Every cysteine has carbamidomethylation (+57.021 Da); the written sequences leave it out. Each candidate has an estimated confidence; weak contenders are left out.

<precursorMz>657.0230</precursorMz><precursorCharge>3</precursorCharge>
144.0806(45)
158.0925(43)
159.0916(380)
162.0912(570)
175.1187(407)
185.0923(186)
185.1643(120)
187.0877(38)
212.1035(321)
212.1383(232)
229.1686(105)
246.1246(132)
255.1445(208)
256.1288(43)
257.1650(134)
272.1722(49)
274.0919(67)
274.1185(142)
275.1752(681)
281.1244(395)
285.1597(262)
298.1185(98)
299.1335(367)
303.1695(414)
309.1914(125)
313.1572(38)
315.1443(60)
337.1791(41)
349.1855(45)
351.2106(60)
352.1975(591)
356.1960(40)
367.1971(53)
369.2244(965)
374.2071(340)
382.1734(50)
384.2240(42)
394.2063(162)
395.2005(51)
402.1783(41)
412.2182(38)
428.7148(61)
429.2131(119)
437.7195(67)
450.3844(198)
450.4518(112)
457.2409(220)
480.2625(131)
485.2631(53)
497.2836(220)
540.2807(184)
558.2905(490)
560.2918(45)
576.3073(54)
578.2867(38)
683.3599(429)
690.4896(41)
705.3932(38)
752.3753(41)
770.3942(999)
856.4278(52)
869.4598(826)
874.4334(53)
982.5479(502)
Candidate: [Acetyl]-FLATTPNSLLVSWQPPR
Est. probability: 99%
Other contenders: none in contention
Elemental formula: C92H141N23O25; Intensity explained: 80%; Backbone bonds with an ion: 12 of 16; From protein: Fibronectin (FN1, P02751); Organism: Homo sapiens; Observed mass: 1968.047 Da
Ion assignments: y6 at 770.3942, y3 at 369.2244, y7 at 869.4598, a2 at 275.1752, y3-NH3 at 352.1975, a1 at 162.0912, y8 at 982.5479, b5-H2O at 558.2905, y5 at 683.3599, b2 at 303.1695, y1 at 175.1187, internal-PNS-H2O at 281.1244, W immonium at 159.0916, internal-PNS at 299.1335, b3 at 374.2071, internal-PN at 212.1035, b2-H2O at 285.1597, b4-H2O at 457.2409, y4 at 497.2836, y2-NH3 at 255.1445, internal-SW at 274.1185, internal-SW-CO at 246.1246, y4-NH3 at 480.2625, internal-WQ at 315.1443, b5 at 576.3073, b8 at 874.4334, b8-H2O at 856.4278, y2 at 272.1722, y1-NH3 at 158.0925, internal-SWQ at 402.1783, y6-H2O at 752.3753, b3-H2O at 356.1960, internal-PNSL at 412.2182

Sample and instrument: This sample is of Homo sapiens origin. Extracellular vesicles isolated from the culture of Merkel cell carcinoma cell lines; proteins digested and analysed by LC-MS/MS on a Q Exactive. Sample details: health: Merkel cell carcinoma; material: extracellular vesicles (exosomes) from cell culture; strain: MCC13. For digestion, trypsin was used. Ion dissociation was performed by HCD.